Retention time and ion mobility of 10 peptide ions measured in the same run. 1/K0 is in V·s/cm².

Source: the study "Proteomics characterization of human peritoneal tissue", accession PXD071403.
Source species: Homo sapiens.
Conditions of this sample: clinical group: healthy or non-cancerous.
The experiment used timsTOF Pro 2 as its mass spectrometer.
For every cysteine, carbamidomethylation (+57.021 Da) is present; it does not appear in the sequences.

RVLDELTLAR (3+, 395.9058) RT 19.0 min; 1/K0 = 0.707
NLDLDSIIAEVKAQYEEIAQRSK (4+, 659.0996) RT 41.4 min; 1/K0 = 0.886
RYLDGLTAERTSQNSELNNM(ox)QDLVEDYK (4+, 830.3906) RT 22.8 min; 1/K0 = 0.961
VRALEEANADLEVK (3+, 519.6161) RT 15.6 min; 1/K0 = 0.815
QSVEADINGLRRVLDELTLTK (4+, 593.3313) RT 39.2 min; 1/K0 = 0.832
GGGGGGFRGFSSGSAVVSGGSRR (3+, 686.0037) RT 12.6 min; 1/K0 = 0.942
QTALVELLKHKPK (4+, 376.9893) RT 15.6 min; 1/K0 = 0.679
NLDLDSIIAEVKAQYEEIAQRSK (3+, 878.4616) RT 41.4 min; 1/K0 = 1.057
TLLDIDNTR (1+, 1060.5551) RT 19.2 min; 1/K0 = 1.378
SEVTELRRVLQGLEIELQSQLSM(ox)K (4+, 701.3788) RT 41.7 min; 1/K0 = 0.877